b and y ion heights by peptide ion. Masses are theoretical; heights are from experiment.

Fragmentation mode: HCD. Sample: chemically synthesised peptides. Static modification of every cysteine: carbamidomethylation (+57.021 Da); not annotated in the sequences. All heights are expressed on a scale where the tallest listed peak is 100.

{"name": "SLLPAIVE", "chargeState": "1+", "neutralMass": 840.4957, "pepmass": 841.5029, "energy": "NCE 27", "masses": [201.1234,247.1288,314.2074,360.2129,411.2602,482.2973,528.3028,595.3813,641.3868,694.4498], "heights": [8,2,11,4,5,37,100,35,11,13], "ion": ["b2","y2","b3","y3","b4","b5","y5","b6","y6","b7"]}

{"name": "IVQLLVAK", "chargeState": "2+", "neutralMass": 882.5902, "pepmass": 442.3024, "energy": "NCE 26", "masses": [147.1128,213.1598,218.1499,317.2183,336.2262,341.2183,385.7604,430.3024,454.3024,543.3865,671.4450,770.5134], "heights": [2,31,5,6,4,7,7,7,5,19,100,28], "ion": ["y1","b2","y2","y3","y6++","b3","y7++","y4","b4","y5","y6","y7"]}

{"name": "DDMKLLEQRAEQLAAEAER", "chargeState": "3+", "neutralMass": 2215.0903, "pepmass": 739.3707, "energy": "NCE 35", "masses": [175.1190,231.0612,362.1017,375.1987,490.1966,504.2412,565.2872,575.2784,603.2807,622.3231,646.3155,665.3270,686.3524,716.3647,729.3563,750.8737,759.3995,807.4157,821.4169,863.9578,887.4581,928.0052,993.5255,1016.5007,1087.5378], "heights": [20,16,5,12,4,4,2,13,13,5,16,2,37,3,3,37,8,82,1,100,6,22,3,2,3], "ion": ["y1","b2","b3","y3","b4","y4","b9++","y5","b5","y11++","y6","b11++","y12++","b6","b12++","y13++","y7","y14++","b14++","y15++","y8","y16++","y17++","y9","y10"]}

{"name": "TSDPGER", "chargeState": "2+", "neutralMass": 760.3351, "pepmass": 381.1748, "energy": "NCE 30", "masses": [175.1190,189.0870,229.6215,287.1350,304.1139,361.1830,458.2358,573.2627,660.2947], "heights": [7,8,11,1,2,6,100,8,7], "ion": ["y1","b2","y4++","y5++","b3","y3","y4","y5","y6"]}

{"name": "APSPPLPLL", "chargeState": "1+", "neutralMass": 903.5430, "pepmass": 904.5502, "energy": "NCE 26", "masses": [169.0972,342.2387,353.1819,450.2347,552.3755,563.3188,649.4283,660.3715,736.4603,773.4556,833.5131], "heights": [1,11,4,2,4,72,100,3,16,15,4], "ion": ["b2","y3","b4","b5","y5","b6","y6","b7","y7","b8","y8"]}

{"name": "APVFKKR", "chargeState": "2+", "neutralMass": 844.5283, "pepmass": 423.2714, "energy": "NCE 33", "masses": [169.0972,175.1190,268.1656,289.6923,303.2139,339.2265,387.7529,431.3089,578.3773,677.4457,774.4985], "heights": [28,26,5,5,7,8,75,22,100,68,16], "ion": ["b2","y1","b3","y4++","y2","y5++","y6++","y3","y4","y5","y6"]}

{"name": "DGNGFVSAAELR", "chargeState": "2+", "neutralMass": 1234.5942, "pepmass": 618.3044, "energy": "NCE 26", "masses": [173.0557,175.1190,287.0986,288.2030,344.1201,417.2456,488.2827,491.1885,532.2802,559.3198,590.2569,646.3519,677.2889,745.4203,892.4887,949.5101], "heights": [4,4,7,9,15,7,15,10,1,18,6,100,1,91,20,24], "ion": ["b2","y1","b3","y2","b4","y3","y4","b5","y10++","y5","b6","y6","b7","y7","y8","y9"]}

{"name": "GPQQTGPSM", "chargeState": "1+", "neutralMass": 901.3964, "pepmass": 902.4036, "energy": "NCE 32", "masses": [155.0815,283.1401,334.1431,391.1646,411.1987,492.2122,512.2463,569.2678,620.2708,845.3822], "heights": [40,68,100,47,86,33,69,43,26,11], "ion": ["b2","b3","y3","y4","b4","y5","b5","b6","y6","y8"]}

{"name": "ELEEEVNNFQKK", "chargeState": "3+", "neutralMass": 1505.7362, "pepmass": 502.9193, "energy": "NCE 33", "masses": [147.1128,243.1339,275.2078,275.6710,332.6925,372.1765,389.7140,403.2664,439.2481,501.2191,503.7694,568.2908,632.8120,664.3777,689.3541,729.3301,778.4206,877.4890,1006.5316,1135.5742], "heights": [40,22,41,4,8,4,60,20,83,2,82,73,65,47,7,1,100,37,18,2], "ion": ["y1","b2","y2","y4++","y5++","b3","y6++","y3","y7++","b4","y8++","y9++","y10++","y5","y11++","b6","y6","y7","y8","y9"]}

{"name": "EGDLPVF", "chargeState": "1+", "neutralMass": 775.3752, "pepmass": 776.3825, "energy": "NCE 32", "masses": [166.0863,265.1547,302.0983,362.2074,415.1823,475.2915,512.2351,611.3035], "heights": [2,15,49,100,6,5,13,3], "ion": ["y1","y2","b3","y3","b4","y4","b5","b6"]}

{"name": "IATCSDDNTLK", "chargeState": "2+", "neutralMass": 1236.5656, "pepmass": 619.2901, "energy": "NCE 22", "masses": [147.1128,185.1284,260.1969,286.1761,361.2445,446.2068,475.2875,476.7057,527.2295,562.7480,590.3144,705.3414,792.3734,952.4041,1053.4517,1124.4888], "heights": [4,25,2,10,1,3,2,6,100,13,3,6,19,16,29,9], "ion": ["y1","b2","y2","b3","y3","b4","y4","y8++","y9++","y10++","y5","y6","y7","y8","y9","y10"]}

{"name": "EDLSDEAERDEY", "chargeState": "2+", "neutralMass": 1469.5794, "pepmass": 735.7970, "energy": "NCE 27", "masses": [182.0812,245.0768,311.1237,358.1609,426.1507,445.1929,523.2253,557.2202,560.2198,580.7388,582.2518,613.7622,645.2600,689.2625,711.2944,760.2996,782.3315,911.3741,1026.4010,1045.4432,1113.4331,1160.4702,1226.5172,1289.5128,1341.5441], "heights": [23,83,1,17,2,8,3,2,5,2,28,6,5,4,31,2,59,44,66,9,100,6,19,11,3], "ion": ["y1","b2","y2","b3","y3","b4","b9++","y9++","b5","b10++","y4","y10++","b11++","b6","y5","b7","y6","y7","y8","b9","y9","b10","y10","b11","y11"]}